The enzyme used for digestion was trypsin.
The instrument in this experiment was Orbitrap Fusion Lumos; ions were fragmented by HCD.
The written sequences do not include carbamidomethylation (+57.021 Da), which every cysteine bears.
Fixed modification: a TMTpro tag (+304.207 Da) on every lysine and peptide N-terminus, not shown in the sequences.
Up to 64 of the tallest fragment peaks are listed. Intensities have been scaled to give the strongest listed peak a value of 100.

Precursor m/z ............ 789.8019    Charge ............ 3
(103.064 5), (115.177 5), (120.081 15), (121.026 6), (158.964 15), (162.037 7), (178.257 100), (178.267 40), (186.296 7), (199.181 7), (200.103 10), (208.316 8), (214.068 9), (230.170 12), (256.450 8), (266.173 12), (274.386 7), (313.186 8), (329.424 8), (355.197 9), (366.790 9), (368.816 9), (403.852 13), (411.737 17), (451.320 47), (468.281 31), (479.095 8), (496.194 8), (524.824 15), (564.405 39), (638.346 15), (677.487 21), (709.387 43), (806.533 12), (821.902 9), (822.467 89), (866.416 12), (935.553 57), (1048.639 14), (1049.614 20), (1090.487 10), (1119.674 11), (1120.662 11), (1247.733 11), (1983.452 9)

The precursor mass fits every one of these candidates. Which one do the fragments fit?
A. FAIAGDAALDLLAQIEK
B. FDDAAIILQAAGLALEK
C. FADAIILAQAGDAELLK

FADAIILAQAGDAELLK (C).

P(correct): 99%
Peak annotations: 451.320 (y1) | 564.405 (y2) | 677.487 (y3) | 806.533 (y4) | 1049.614 (y7) | 1120.662 (y8) | 638.346 (b3) | 709.387 (b4) | 822.467 (b5) | 935.553 (b6) | 1048.639 (b7) | 1119.674 (b8) | 1247.733 (b9) | 200.103 (int AQ) | 313.186 (int LAQ) | 120.081 (Imm-F)